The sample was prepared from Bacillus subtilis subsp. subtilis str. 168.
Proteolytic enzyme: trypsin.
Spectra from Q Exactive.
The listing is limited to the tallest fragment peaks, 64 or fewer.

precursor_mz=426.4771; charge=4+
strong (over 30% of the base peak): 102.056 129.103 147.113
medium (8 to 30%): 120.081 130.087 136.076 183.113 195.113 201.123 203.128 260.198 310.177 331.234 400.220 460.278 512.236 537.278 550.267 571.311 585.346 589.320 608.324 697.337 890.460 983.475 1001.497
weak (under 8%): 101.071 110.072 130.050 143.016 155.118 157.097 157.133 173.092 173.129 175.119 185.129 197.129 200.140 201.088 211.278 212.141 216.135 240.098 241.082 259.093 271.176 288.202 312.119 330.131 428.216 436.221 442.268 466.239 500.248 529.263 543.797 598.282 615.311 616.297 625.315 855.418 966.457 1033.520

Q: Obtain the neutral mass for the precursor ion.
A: By the relation M = (m/z − 1.00728) × 4, M is 1701.879 Da.

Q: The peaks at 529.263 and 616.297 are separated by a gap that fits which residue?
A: The observed gap, 87.034, agrees with the residue mass of serine (S), 87.032.

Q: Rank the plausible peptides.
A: {"KAAEESKEQIEEALK": "high, 99%"}

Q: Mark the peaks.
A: y1 147.113, y2 260.198, y3 331.234, y4 460.278, y5 589.320, b2 200.140, b3 271.176, b4 400.220, b5 529.263, b6 616.297, b9 1001.497, y1-H2O 129.103, y1-NH3 130.087, y4-H2O 442.268, y5-H2O 571.311, b2-NH3 183.113, b5-NH3 512.236, b6-H2O 598.282, b8-H2O 855.418, b8-H2O^2 428.216, b9-H2O 983.475, int. AEE-H2O 312.119, int. AEE 330.131, imm. Q 101.071, imm. E 102.056

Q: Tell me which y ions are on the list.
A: y1, y2, y3, y4 and y5.

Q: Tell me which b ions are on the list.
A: b2, b3, b4, b5, b6 and b9.